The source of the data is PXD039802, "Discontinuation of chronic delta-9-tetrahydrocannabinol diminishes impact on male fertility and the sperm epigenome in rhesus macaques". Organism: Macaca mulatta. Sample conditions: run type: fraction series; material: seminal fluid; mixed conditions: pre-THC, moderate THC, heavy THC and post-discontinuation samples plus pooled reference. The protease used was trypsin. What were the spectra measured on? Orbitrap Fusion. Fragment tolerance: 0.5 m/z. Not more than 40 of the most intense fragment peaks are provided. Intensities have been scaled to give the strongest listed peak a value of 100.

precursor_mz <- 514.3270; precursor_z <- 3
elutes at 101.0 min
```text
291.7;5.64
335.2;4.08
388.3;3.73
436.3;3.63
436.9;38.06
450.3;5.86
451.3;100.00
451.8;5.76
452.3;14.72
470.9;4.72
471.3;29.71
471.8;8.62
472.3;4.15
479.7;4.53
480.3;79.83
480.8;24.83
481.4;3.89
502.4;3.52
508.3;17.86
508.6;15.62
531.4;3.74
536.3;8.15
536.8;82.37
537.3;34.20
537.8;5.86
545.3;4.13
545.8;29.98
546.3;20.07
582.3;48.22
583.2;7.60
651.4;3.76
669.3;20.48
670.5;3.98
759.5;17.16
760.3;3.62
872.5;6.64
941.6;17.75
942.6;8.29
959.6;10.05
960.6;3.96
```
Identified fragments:
451.3,y(1)
582.3,y(2)
291.7,y(2)++
669.3,y(3)
335.2,y(3)++
531.4,b(2)
759.5,b(4)
872.5,b(5)
436.9,b(5)++
959.6,b(6)
480.3,b(6)++
545.8,b(7)++
651.4,y(3)-H2O
941.6,b(6)-H2O
471.3,b(6)-H2O++
536.8,b(7)-H2O++
508.3,prec-H2O+++
583.2,y(2) 13C
670.5,y(3) 13C
760.3,b(4) 13C
942.6,b(6)-H2O 13C
960.6,b(6) 13C
Ranked matches:
  (tmtpro)-LILDLSMK(tmtpro)	0.99
PTMs: a TMTpro tag on the N-terminus and a TMTpro tag on K8
Monoisotopic mass: 1539.9555 Da
Intensity explained: 76%
Backbone bonds with an ion: 5 of 7
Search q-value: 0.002
Neutral mass: 1539.959 Da
Residues whose order the peaks leave open: L1-I2, L3-D4